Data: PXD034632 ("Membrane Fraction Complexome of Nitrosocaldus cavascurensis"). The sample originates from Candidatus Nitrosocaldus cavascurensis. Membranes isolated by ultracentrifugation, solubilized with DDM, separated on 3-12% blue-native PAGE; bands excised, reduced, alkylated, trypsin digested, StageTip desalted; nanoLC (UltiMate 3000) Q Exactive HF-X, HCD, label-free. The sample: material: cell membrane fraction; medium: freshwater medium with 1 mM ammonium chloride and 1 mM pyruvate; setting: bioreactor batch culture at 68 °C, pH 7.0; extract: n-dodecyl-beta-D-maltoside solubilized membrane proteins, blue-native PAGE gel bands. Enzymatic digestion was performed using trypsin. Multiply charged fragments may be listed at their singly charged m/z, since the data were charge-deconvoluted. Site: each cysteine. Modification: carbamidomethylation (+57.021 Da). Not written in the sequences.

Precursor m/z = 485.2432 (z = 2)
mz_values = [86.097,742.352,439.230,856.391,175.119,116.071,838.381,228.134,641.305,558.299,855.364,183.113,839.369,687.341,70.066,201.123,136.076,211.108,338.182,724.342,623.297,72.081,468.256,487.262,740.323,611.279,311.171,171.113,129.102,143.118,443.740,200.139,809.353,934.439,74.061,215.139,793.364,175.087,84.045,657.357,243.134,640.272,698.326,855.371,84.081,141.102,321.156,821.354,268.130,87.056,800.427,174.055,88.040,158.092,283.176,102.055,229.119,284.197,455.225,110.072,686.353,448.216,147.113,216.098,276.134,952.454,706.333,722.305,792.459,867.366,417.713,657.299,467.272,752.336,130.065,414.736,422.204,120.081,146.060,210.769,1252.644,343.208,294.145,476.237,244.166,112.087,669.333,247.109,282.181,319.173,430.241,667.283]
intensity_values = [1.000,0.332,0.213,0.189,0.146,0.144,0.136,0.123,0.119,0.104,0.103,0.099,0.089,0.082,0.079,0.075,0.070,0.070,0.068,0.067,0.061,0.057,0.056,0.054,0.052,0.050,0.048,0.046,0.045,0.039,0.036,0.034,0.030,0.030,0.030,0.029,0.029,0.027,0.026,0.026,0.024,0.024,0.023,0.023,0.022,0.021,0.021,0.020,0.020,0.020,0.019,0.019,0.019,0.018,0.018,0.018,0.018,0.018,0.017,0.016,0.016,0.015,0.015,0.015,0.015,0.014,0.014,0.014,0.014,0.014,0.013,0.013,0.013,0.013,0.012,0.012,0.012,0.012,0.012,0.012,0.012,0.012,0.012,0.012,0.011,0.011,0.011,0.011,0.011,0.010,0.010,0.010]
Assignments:
86.097 immonium L/I
742.352 y5
439.230 y3
856.391 y6
175.119 y1
838.381 y6-H2O
228.134 b2
641.305 y4
839.369 y6-NH3
136.076 immonium Y
211.108 b2-NH3
338.182 y2
724.342 y5-H2O
623.297 y4-H2O
311.171 b3-H2O
200.139 a2
74.061 immonium T
321.156 y4 2+
87.056 immonium N
158.092 y1-NH3
216.098 NT internal
422.204 y3-NH3
476.237 precursor-H2O 2+
112.087 immonium R-NH3
Best candidate: LNTW[+15.9949]TYR, 75%